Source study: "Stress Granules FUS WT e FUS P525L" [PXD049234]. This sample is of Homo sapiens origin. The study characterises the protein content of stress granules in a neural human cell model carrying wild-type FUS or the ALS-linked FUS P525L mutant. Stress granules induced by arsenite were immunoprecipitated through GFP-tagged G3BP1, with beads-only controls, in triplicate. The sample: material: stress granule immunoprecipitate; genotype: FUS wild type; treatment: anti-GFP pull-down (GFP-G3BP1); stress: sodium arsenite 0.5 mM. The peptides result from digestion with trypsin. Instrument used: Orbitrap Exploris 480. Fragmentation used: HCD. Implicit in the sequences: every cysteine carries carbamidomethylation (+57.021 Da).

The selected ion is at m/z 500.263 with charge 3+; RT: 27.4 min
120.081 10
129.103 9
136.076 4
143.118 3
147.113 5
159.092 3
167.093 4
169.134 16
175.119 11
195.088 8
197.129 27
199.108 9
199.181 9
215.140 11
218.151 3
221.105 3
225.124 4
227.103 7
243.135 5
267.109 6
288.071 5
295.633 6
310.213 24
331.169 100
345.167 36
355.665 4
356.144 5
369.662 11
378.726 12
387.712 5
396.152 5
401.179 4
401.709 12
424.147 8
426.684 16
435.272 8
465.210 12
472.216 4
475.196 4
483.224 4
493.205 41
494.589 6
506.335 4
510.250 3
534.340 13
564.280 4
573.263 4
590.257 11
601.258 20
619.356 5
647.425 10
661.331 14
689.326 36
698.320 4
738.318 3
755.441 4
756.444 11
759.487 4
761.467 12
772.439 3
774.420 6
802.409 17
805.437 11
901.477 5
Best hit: REDAEHNLVLFR, 99%
Mods: none
Formula: C65H103N21O20
Calculated monoisotopic mass: 1497.7688 Da
Cleavages seen: 8 of 11
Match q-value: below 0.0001
Source protein: Peripherin (PRPH, P41219)
Position in protein: 190-201
Organism: Homo sapiens
Order not fixed by the main ion series: R1-D3, L10-F11
Interpreted peaks: 120.08 imm. F, 175.12 y1, 369.66 b6(2+), 401.18 b3, 426.68 b7(2+), 435.27 y3, 472.22 b4, 483.22 b8(2+), 494.59 prec-17(3+), 534.34 y4, 573.26 a5, 601.26 b5, 647.43 y5, 738.32 b6, 761.47 y6